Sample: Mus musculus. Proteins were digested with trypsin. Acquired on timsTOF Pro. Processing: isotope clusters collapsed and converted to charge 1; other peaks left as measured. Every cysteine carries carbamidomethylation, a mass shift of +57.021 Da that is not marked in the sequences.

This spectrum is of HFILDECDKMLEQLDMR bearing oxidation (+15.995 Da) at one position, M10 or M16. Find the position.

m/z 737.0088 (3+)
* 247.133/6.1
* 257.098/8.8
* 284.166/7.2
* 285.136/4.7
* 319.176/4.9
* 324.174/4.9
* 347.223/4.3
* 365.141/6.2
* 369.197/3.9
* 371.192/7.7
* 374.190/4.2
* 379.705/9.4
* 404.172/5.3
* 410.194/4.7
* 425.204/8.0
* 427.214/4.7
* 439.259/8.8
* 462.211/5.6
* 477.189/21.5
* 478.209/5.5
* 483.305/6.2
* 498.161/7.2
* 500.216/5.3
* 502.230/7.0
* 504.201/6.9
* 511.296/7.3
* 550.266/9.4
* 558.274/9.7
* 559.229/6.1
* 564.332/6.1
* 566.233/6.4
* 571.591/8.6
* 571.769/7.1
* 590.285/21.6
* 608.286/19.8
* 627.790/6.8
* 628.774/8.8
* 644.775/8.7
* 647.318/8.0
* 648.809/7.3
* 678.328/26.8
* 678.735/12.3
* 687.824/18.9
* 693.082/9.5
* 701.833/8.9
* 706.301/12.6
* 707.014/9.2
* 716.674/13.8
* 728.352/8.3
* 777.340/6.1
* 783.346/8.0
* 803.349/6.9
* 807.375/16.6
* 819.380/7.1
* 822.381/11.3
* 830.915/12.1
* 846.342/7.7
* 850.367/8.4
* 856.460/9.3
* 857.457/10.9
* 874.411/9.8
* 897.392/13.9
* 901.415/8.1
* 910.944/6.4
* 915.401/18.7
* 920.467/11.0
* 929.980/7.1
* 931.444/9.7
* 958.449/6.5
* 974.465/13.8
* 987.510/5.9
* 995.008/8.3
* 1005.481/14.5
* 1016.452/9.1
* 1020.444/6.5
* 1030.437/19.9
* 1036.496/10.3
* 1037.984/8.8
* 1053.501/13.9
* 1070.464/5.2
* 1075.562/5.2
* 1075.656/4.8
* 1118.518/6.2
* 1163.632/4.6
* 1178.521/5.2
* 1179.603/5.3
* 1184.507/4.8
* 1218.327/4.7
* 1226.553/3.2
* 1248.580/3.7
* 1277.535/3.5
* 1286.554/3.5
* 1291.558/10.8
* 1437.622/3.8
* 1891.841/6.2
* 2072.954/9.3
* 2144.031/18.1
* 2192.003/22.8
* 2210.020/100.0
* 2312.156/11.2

M16 is the modified position, so the peptide reads HFILDECDKMLEQLDM[+15.9949]R. The site that agrees with y5 at 678.328, y6 at 807.375 and y7 at 920.467 is M16 and not M10.

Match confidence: high, 99%
Annotated peaks: y5 (678.328), b8 (1030.437), b7 (915.401), y6 (807.375), b7-H2O (897.392), y7 (920.467), y16++ (1036.496), y4 (550.266), y7-CH4SO (856.460), b11++ (701.833), y12-H2O++ (783.346), b4 (511.296), y9 (1179.603), b2 (285.136), y11-NH3 (1437.622)